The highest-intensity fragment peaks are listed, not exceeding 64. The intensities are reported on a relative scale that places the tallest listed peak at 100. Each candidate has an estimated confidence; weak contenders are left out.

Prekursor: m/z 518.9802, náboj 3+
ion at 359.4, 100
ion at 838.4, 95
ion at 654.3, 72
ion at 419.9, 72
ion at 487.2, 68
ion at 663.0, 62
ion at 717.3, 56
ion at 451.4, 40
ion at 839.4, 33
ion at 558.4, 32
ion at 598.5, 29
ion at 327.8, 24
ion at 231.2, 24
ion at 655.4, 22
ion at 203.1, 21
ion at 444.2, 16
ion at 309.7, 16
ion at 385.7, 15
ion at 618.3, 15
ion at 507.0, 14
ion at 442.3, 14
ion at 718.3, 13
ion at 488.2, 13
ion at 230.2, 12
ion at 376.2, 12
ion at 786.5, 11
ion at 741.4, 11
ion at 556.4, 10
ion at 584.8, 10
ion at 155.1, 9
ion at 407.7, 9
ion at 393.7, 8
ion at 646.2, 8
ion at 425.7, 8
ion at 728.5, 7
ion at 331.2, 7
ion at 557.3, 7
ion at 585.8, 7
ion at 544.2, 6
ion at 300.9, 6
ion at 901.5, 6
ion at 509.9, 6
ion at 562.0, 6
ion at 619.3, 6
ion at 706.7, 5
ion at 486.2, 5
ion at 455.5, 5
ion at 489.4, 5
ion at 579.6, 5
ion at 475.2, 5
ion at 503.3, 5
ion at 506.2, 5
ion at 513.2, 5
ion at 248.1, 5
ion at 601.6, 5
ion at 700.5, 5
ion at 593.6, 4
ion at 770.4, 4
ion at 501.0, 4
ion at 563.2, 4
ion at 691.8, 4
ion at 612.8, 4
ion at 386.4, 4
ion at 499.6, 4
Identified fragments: 359.4 -> b4++, 838.4 -> y8, 654.3 -> y6, 419.9 -> y8++, 663.0 -> y10++, 717.3 -> b4, 451.4 -> b6++, 839.4 -> y8 M+1, 598.5 -> y9++, 327.8 -> y6++, 231.2 -> b2, 655.4 -> y6 M+1, 203.1 -> a2, 444.2 -> y4, 442.3 -> b6-H2O++ or y10+++, 718.3 -> b4 M+1, 786.5 -> a5, 741.4 -> y7, 556.4 -> b8++, 407.7 -> b5++, 728.5 -> y11++, 331.2 -> y3, 901.5 -> b6, 612.8 -> b9++
Candidate sequences:
1. VMEK(+229.16)PSPLLVGR 99%
Mods: a TMT 6/10/11-plex tag on K4; Formula: C67[13C]4H124N17[15N]O18S; Mass error: +1.4 ppm; Matched intensity: 67%; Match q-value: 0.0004

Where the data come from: Material from Homo sapiens was analysed. The sample: strain: HEK293T; material: cells; extract: streptavidin pull-down of biotinylated proteins; mixed conditions: BioID2 alone, BioID2-polyGP, -polyGA, -polyPA, -polyGR, -polyPR, pools. Peptides were generated by digestion with trypsin. Data were collected with CID fragmentation on Orbitrap Fusion Lumos. Low-resolution MS/MS; allow 0.5 m/z on fragment masses.